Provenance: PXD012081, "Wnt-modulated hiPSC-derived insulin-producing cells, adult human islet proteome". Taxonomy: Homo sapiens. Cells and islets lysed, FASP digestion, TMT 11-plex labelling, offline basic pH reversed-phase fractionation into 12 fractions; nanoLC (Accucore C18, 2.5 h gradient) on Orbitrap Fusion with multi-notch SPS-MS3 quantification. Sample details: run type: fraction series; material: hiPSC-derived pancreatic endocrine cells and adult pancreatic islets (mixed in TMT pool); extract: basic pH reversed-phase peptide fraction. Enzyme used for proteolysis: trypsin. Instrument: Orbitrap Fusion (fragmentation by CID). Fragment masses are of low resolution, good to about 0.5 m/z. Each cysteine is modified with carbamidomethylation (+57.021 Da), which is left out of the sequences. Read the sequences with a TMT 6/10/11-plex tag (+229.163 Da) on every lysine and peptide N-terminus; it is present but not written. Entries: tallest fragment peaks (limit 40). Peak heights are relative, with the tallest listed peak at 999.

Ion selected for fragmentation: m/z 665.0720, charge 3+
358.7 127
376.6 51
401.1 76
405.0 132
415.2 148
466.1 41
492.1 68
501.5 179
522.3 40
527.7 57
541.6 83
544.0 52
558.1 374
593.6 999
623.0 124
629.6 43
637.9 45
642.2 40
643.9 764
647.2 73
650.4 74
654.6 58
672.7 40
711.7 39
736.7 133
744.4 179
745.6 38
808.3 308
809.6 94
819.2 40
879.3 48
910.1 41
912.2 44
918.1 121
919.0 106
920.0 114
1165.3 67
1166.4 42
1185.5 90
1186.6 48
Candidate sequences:
1. KEITALAPSTM[Oxidation]K | fairly high, 95%
Formula: C80[13C]12H160N17[15N]3O25S; Error: +2.2 ppm; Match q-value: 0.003; Precursor neutral mass: 1992.194 Da; Termini: one end was not made by the enzyme; Stretches of unproven order: K1-E2, T4-A5, S9-M11
What each peak is: b_7^2 at 593.6, b_6^2 at 558.1, y_5 at 808.3, b_5^2 at 501.5, b_3^2 at 415.2, y_5^2 at 405.0, b_2^2 at 358.7, b_11^2 at 809.6, b_8^2 at 642.2